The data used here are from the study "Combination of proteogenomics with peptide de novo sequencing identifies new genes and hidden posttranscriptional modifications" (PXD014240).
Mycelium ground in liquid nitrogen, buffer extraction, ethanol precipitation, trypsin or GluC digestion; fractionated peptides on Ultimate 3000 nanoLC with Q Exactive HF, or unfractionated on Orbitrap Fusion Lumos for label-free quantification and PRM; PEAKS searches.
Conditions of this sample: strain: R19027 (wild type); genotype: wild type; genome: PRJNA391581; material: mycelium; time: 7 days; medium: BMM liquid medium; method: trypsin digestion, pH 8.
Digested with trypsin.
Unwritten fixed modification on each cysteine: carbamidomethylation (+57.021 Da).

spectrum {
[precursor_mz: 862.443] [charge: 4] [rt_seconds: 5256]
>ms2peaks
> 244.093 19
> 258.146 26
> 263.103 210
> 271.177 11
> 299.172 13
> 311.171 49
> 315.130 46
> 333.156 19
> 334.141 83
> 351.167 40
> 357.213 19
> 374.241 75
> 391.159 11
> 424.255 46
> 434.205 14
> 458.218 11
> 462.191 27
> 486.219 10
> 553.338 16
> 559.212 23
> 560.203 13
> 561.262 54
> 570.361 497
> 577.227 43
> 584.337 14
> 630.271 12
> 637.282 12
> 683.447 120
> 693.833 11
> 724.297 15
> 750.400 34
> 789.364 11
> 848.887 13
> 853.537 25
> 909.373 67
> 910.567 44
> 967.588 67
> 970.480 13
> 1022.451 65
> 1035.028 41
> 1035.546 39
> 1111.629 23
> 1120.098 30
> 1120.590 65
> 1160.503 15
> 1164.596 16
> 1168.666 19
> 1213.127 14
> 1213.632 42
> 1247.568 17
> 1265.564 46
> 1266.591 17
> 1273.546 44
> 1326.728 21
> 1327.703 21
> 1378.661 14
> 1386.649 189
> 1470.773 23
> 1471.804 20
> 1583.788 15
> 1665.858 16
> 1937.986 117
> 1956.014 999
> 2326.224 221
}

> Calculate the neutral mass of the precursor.
3445.743 Da, i.e. (m/z − 1.00728) × 4.

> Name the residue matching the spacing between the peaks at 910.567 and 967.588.
The match is glycine (G): gap 57.021, residue mass 57.021.

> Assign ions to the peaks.
* 1956.014 = y22
* 570.361 = y5
* 2326.224 = y26
* 263.103 = b2
* 683.447 = y6
* 1937.986 = y22-H2O
* 334.141 = b3
* 374.241 = y3
* 967.588 = y10
* 909.373 = b9
* 1022.451 = b10
* 311.171 = int. PVN
* 1265.564 = b13
* 315.130 = int. DAQ
* 424.255 = int. LPVN
* 910.567 = y9
* 577.227 = b5
* 1035.028 = y23++
* 1120.098 = y25++
* 462.191 = b4
* 258.146 = int. SGL
* 853.537 = y8
* 1111.629 = y12
* 559.212 = b5-H2O
* 1470.773 = y17
* 1326.728 = y15
* 1168.666 = y13
* 357.213 = y3-NH3
* 333.156 = int. FAGG
* 244.093 = int. QD
* 1247.568 = b13-H2O
* 553.338 = y5-NH3
* 724.297 = b6
* 1378.661 = b14
* 1213.127 = y27++
* 434.205 = a4
* 299.172 = int. AGGL
* 560.203 = b5-NH3
* 391.159 = int. QDF
* 486.219 = int. PGHGH

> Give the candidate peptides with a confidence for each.
FDAQDFAGGLVSGLIPGHGHGSGTGGSGGGLLPVNLK
Assignment confidence: 0.99

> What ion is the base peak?
That peak, m/z 1956.014, is y22: the last 22 residues (PGHGHGSGTGGSGGGLLPVNLK), charge 1+.

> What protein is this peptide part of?
Uncharacterized protein (SMACR_00612, A0A8S8ZL82), residues 98 to 134.

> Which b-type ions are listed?
b2, b3, b4, b5, b6, b9, b10, b13 and b14.